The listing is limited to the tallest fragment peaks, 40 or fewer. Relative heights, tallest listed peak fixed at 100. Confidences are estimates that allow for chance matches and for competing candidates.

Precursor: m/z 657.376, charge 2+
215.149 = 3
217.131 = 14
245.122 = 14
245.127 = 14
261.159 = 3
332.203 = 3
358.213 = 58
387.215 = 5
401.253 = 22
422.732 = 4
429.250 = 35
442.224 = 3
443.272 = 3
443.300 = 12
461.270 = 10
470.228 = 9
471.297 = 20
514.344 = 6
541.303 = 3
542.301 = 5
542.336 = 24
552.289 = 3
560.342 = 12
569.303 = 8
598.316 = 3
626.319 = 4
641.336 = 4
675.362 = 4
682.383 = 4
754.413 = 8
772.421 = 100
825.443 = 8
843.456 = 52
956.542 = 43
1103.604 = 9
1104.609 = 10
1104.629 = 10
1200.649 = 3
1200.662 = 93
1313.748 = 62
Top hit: IPFLAPDVTGVGK [99%]
Chemical formula: C62H100N14O17; Monoisotopic mass: 1312.7391 Da; Intensity explained: 83%; Cleavages seen: 8 of 12; Source protein: Alpha2 macroglobulin domain-containing extracellular protein (CCNA_03686, A0A0H3CDR9); Residues: 1125-1137; Species: Caulobacter vibrioides; Observed mass: 1312.737 Da
Annotation: 245.127 = PF internal; 261.159 = FL internal; 358.213 = b3; 429.250 = PFLA internal; 443.300 = a4; 461.270 = y5; 470.228 = PDVTG internal; 471.297 = b4; 542.336 = b5; 560.342 = y6; 675.362 = y7; 754.413 = b7; 772.421 = y8; 825.443 = y9-H2O; 843.456 = y9; 956.542 = y10; 1103.604 = y11; 1104.609 = y11 isotope; 1200.662 = y12; 1313.748 = precursor

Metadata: The biological material was derived from Caulobacter vibrioides NA1000. Protein cleavage by trypsin. Acquired on timsTOF Pro.